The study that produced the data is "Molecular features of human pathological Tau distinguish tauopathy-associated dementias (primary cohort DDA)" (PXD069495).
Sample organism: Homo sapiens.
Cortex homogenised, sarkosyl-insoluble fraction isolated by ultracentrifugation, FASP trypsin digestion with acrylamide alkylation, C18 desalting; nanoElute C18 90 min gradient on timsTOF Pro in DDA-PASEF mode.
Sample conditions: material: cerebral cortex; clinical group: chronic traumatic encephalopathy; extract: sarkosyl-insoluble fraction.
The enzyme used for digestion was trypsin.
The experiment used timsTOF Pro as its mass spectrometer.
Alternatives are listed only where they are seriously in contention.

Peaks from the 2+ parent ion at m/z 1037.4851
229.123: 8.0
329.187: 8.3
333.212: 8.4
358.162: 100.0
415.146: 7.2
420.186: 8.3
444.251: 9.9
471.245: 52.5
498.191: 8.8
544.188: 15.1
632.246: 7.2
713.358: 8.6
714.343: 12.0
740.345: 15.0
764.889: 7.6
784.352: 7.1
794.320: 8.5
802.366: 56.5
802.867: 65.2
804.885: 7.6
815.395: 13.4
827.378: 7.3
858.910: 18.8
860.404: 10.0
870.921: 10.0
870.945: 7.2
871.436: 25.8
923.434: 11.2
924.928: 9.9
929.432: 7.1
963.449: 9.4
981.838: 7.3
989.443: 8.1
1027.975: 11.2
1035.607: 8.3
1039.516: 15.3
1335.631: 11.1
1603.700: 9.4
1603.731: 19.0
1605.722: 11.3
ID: VEELPGDSGVEFTHDESVK (90%)
Modifications: none; Monoisotopic mass: 2072.9538 Da; Matched intensity: 61%; Bonds covered: 8 of 18; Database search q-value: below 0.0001; Protein: F-box only protein 2 (FBXO2, Q9UK22); Residues the ladder does not order: V1-E2, P5-D7, G9-F12, H14-E16, S17-K19
Peak annotations: 358.162 -> b(3) | 802.867 -> y(15)^2 13C | 802.366 -> y(15)^2 | 471.245 -> b(4) | 1603.731 -> y(15) | 858.910 -> y(16)^2 | 740.345 -> b(7) | 815.395 -> y(7) | 714.343 -> y(6) | 923.434 -> y(17)^2 | 444.251 -> y(4)-H2O | 333.212 -> y(3) | 229.123 -> b(2) | 827.378 -> b(8)